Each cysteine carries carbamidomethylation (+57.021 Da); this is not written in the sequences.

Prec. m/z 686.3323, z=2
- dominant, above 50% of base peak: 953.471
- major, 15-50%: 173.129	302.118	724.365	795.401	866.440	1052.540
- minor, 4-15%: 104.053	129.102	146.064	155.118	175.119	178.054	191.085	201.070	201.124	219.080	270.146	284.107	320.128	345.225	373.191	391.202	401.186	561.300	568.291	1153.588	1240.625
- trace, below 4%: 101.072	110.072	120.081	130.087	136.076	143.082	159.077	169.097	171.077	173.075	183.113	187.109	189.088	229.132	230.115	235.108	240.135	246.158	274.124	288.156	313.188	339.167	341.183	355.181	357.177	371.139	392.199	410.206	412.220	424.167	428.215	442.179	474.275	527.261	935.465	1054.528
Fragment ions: 175.119 is y1 | 246.158 is y2 | 345.225 is y3 | 561.300 is y5 | 724.365 is y6 | 795.401 is y7 | 866.440 is y8 | 953.471 is y9 | 1052.540 is y10 | 1153.588 is y11 | 1240.625 is y12 | 219.080 is b2 | 320.128 is b3 | 229.132 is y2-NH3 | 935.465 is y9-H2O | 568.291 is y11-H2O++ | 201.070 is b2-H2O | 302.118 is b3-H2O | 401.186 is b4-H2O | 191.085 is a2 | 143.082 is internal AA | 159.077 is internal SA | 169.097 is internal VS-H2O | 171.077 is internal ST-H2O | 173.129 is internal TV-CO | 183.113 is internal TV-H2O | 187.109 is internal VS | 189.088 is internal ST | 201.124 is internal TV | 230.115 is internal SAA | 235.108 is internal AY | 270.146 is internal STV-H2O | 288.156 is internal STV | 104.053 is immonium M | 136.076 is immonium Y
Candidates:
- MSTVSAAYSEVAR (prob. 99%)
Modified residues: none
Monoisotopic mass: 1370.6500 Da
Matched intensity: 83%
Cleavages seen: 11 of 12
Neutral mass: 1370.650 Da

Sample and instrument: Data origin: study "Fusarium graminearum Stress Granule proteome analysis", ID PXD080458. Species: Fusarium graminearum. Sample details: extract: stress granule-enriched fraction. Proteins were subjected to digestion with trypsin. Tandem mass spectra were obtained on Q Exactive.